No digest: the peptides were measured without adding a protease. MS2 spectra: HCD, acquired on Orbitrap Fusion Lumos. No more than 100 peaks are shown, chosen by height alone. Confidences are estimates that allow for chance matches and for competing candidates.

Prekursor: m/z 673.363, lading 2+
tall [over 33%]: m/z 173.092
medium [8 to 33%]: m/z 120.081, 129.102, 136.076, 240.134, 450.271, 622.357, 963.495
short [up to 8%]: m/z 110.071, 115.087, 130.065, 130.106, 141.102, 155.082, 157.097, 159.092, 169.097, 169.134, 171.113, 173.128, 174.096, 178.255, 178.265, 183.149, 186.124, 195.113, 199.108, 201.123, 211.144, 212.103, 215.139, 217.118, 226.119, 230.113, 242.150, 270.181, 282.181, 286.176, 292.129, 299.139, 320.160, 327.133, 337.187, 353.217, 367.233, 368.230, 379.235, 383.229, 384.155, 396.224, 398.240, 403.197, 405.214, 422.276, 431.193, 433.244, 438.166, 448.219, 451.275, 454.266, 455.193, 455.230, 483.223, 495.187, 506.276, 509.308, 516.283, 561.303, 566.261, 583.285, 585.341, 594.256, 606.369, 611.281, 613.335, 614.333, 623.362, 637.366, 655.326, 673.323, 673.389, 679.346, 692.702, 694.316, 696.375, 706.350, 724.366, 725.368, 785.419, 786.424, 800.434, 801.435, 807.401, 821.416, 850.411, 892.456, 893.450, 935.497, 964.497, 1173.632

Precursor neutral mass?
1344.711 Da, where the mass equals 2 times (m/z − 1.00728).

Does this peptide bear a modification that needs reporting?
No, nothing to report.

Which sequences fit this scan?
GVIQYYPAAPLPG (0.99)

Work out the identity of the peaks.
129.102 is a2, 130.106 is a2 iso1, 136.076 is imm Y, 141.102 is int PA-CO, 155.082 is y2-H2O, 157.097 is b2, 169.097 is int PA, 173.092 is y2, 174.096 is y2 iso1, 183.149 is int PL-CO, 211.144 is int PL, 240.134 is int PAA, 242.150 is int IQ, 270.181 is b3, 282.181 is int APL, 286.176 is y3, 292.129 is int QY, 299.139 is int YY-CO, 327.133 is int YY, 337.187 is int PAAP, 353.217 is int AAPL, 379.235 is int APLP, 383.229 is y4, 398.240 is b4, 403.197 is int YPAA, 405.214 is int IQY, 450.271 is int PAAPL, 451.275 is int PAAPL iso1, 454.266 is y5, 455.193 is int QYY, 561.303 is b5, 622.357 is y7, 623.362 is y7 iso1, 696.375 is a6, 706.350 is b6-H2O, 724.366 is b6, 725.368 is b6 iso1, 785.419 is y8, 786.424 is y8 iso1, 821.416 is b7, 892.456 is b8, 935.497 is a9, 963.495 is b9, 964.497 is b9 iso1, 1173.632 is b11

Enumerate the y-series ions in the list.
y2, y3, y4, y5, y7 and y8.

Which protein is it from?
Galactokinase (GALK1, P51570), residues 112 to 124.

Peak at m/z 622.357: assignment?
The peak at m/z 622.357 is assigned to y7, which represents the last 7 residues (PAAPLPG), charge 1+.